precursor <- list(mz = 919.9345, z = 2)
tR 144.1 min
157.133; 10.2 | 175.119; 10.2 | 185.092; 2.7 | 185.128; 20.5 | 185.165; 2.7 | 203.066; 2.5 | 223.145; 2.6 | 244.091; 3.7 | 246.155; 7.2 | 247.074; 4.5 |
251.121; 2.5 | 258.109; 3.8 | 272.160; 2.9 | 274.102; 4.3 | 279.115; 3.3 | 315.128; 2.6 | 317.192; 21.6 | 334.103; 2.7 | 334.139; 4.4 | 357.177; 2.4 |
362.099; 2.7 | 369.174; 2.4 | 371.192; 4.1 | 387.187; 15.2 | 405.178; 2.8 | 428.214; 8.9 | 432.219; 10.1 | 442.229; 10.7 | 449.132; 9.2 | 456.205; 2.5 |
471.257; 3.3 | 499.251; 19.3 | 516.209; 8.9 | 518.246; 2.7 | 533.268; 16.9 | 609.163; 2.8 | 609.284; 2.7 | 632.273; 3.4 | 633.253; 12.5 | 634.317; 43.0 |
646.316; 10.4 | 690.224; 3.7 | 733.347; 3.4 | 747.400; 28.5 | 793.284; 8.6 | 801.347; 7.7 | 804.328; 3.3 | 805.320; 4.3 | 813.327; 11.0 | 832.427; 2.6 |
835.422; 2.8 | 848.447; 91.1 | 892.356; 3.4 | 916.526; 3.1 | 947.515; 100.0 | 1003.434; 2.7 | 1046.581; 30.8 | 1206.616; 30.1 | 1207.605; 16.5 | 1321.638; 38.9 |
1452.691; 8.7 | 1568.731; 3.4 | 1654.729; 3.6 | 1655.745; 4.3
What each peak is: 175.119 -> y1+, 246.155 -> y2+, 317.192 -> y3+, 432.219 -> y4+, 533.268 -> y5+, 634.317 -> y6+, 747.400 -> y7+, 848.447 -> y8+, 947.515 -> y9+, 1046.581 -> y10+, 1206.616 -> y11+, 1321.638 -> y12+, 1452.691 -> y13+, 1654.729 -> y15+, 185.128 -> b2+, 272.160 -> b3+, 387.187 -> b4+, 633.253 -> b6+, 793.284 -> b7+, 892.356 -> b8+, 369.174 -> b4-H2O+, 157.133 -> a2+, 203.066 -> internal SD, 247.074 -> internal DM, 258.109 -> internal DAA, 274.102 -> internal ASD, 334.103 -> internal SDM, 362.099 -> internal DMD, 449.132 -> internal SDMD, 1655.745 -> y15+ isotope
First choice: LASDMDC[Carbamidomethyl]VVTLTTDAAR
Conf.: 99%
Also possible: none close
PTMs: carbamidomethylation on C7 | Formula: C74H127N21O29S2 | Intensity explained: 76% | From protein: Structural maintenance of chromosomes flexible hinge domain-containing protein 1 (SMCHD1, A6NHR9) | Protein positions: 1745-1761 | Taxon: Homo sapiens | Residues the ladder does not order: L1-A2

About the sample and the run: The sample derives from Homo sapiens. Recorded for this sample: strain: K562; treatment: none (nuclear proteome); extract: nuclear extract, FASP digest; method: label-free, SAX fractionation; fraction: SAX pH 6. These are HCD spectra.